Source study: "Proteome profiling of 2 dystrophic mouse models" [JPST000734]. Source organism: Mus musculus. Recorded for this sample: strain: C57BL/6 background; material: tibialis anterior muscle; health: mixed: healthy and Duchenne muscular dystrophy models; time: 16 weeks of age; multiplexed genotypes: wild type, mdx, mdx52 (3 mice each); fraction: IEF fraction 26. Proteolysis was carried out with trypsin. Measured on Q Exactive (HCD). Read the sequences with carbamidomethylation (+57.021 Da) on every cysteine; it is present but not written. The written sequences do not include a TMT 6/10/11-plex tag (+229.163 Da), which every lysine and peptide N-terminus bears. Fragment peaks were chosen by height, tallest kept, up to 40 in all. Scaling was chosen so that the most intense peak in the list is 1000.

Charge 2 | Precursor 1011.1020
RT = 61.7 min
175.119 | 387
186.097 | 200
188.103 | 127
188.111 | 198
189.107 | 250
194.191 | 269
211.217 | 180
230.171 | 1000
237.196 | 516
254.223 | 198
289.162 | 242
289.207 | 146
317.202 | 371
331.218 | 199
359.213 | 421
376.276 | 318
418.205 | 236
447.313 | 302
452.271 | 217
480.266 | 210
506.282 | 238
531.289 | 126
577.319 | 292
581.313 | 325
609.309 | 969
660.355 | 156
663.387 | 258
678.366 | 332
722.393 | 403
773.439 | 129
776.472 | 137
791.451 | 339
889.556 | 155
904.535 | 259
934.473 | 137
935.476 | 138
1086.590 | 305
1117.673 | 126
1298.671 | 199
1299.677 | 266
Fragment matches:
| m/z | ion |
|---|---|
| 376.276 | y1 |
| 447.313 | y2 |
| 663.387 | y4 |
| 776.472 | y5 |
| 889.556 | y6 |
| 1117.673 | y8 |
| 359.213 | b1 |
| 506.282 | b2 |
| 577.319 | b3 |
| 678.366 | b4 |
| 791.451 | b5 |
| 904.535 | b6 |
| 660.355 | b4-H2O |
| 773.439 | b5-H2O |
| 331.218 | a1 |
| 230.171 | cleaved tag |
Best match: EFATLIIDILSEAK
Estimated confidence: 0.99
Competing matches: none
Modified residues: only the fixed ones
Elemental formula: C88[13C]8H159N17[15N]2O27
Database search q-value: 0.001
Source protein: ARF GTPase-activating protein GIT1 (Git1, Q68FF6)
Protein positions: 348-361
Protein's organism: Mus musculus